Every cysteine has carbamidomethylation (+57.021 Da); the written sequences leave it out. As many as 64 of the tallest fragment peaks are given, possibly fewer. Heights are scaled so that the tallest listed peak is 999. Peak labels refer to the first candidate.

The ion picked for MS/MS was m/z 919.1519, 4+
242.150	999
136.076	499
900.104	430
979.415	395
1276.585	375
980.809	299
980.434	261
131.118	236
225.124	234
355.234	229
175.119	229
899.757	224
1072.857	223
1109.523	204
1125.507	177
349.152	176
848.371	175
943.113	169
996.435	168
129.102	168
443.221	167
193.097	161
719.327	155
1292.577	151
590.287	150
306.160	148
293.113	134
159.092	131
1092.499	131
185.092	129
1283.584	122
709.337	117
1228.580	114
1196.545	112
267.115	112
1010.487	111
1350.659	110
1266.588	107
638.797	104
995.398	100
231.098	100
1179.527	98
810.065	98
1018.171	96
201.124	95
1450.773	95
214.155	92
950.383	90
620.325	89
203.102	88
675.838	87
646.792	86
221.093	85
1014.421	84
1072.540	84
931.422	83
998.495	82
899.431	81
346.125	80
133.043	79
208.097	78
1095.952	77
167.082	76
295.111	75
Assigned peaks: 175.119 y1 +R; 306.160 y2 +M; 443.221 y3 +H; 590.287 y4 +F; 719.327 y5 +Q[Deamidated]; 848.371 y6 +E; 1292.577 y10; 646.792 y10^2; 1014.421 y16^2; 1095.952 y17^2 +Y; 242.150 b2 +IQ; 355.234 b3 +I; 1350.659 b12; 675.838 b12^2; 1228.580 y10-64; 225.124 b2-17; 214.155 a2; 346.125 TED internal; 133.043 imm(C(cam)); 136.076 imm(Y)
Suggested sequence: IQIFEKGDFSGQMYETTEDCPSIM[Oxidation]EQ[Deamidated]FHMR at M+2
Reliability: 90%
Mods: oxidation on M24 and deamidation on Q26
Matched intensity: 38%
Precursor neutral mass: 3672.578 Da (M+2 peak)
Stretches of unproven order: I1-Q2, F4-Q12, E15-C20, P21-M24

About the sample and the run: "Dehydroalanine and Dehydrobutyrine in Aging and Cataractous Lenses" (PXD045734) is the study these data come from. The sample derives from Homo sapiens. The study quantifies dehydroalanine and dehydrobutyrine modifications on human lens proteins as a function of donor age and age-related nuclear cataract. Lenses from donors of different age groups, with or without cataract, were dissected into regions and fractionated by solubility before label-free proteomics. The proteins were cleaved with trypsin. Instrument: Q Exactive (fragmentation by HCD).